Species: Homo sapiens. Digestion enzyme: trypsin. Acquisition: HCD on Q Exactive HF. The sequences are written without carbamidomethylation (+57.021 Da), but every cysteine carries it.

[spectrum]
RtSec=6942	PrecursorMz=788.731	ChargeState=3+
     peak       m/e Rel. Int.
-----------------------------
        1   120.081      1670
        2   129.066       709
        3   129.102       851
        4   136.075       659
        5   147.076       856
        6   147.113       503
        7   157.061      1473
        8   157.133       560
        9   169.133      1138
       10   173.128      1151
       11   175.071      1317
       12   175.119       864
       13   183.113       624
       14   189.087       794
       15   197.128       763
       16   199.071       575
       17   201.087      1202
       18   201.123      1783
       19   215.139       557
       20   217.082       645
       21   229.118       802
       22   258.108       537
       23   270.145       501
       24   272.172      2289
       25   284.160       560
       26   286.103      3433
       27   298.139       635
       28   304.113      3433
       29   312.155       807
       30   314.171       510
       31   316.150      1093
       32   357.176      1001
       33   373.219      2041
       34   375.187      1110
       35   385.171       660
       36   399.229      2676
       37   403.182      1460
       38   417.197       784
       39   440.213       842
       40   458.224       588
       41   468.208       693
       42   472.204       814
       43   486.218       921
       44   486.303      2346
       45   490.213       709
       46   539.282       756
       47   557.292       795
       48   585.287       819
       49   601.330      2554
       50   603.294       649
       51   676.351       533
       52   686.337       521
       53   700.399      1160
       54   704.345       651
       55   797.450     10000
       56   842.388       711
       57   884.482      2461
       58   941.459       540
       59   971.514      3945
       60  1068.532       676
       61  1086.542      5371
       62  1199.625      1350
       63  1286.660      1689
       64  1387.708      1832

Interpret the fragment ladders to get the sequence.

Charge 3+ and m/z 788.731 put the neutral mass of the precursor at 2363.171 Da.

y series, read from the C-terminus, beginning at water plus a proton (19.018):
y1 175.119: +156.101 = R
y2 272.172: +97.053 = P
y3 373.219: +101.047 = T
y4 486.303: +113.084 = L/I
y5 601.330: +115.027 = D
y6 700.399: +99.069 = V
y7 797.450: +97.051 = P
y8 884.482: +87.032 = S
y9 971.514: +87.032 = S
y10 1086.542: +115.028 = D
y11 1199.625: +113.083 = L/I
y12 1286.660: +87.035 = S
y13 1387.708: +101.048 = T
The gap from the last y ion to the whole peptide (MH+) is 976.47, which corresponds to a stretch that the mass alone does not identify

b-ion series, N-terminus onward, starting at 1.007 (a proton):
b2 175.071: +174.064 = maybe S + S
b3 304.113: +129.042 = E
b4 403.182: +99.069 = V
b5 490.213: +87.031 = S
b6 603.294: +113.081 = L/I
b7 704.345: +101.051 = T

The complement of y 1387.708 lies 273.13 from b 704.345: a gap, perhaps C(+57.02) + L/I

Together the steps give <gap 174.064>EVSLT<gap 273.13>TSLDSSPVDLTPR, with each open stretch written as its mass. Leu and Ile weigh the same, so both are written L.

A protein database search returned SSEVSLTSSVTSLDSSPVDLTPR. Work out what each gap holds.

SS weighs 174.064, for the gap of 174.064.
SSV weighs 273.132, for the gap of 273.13.
Its calculated mass is 2363.170 Da, and the precursor gives 2363.171.

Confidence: 99%
Ion assignments:
m/z 175.119: y1+
m/z 272.172: y2+
m/z 373.219: y3+
m/z 486.303: y4+
m/z 601.330: y5+
m/z 700.399: y6+
m/z 797.450: y7+
m/z 399.229: y7++
m/z 884.482: y8+
m/z 971.514: y9+
m/z 1086.542: y10+
m/z 1199.625: y11+
m/z 1286.660: y12+
m/z 1387.708: y13+
m/z 175.071: b2+
m/z 304.113: b3+
m/z 403.182: b4+
m/z 490.213: b5+
m/z 603.294: b6+
m/z 704.345: b7+
m/z 1068.532: y10-H2O+
m/z 157.061: b2-H2O+
m/z 286.103: b3-H2O+
m/z 385.171: b4-H2O+
m/z 472.204: b5-H2O+
m/z 585.287: b6-H2O+
m/z 686.337: b7-H2O+
m/z 147.076: a2+
m/z 375.187: a4+
m/z 676.351: a7+
m/z 169.133: PV-CO internal
m/z 173.128: SL-CO internal
m/z 183.113: SL-H2O internal
m/z 189.087: TS internal
m/z 197.128: PV internal
m/z 199.071: SE-H2O internal
m/z 201.123: SL internal
m/z 215.139: LT internal
m/z 217.082: SE internal
m/z 229.118: EV internal
m/z 284.160: SPV internal
m/z 298.139: SEV-H2O internal
m/z 312.155: PVD internal
m/z 316.150: SEV internal
m/z 417.197: TSLD internal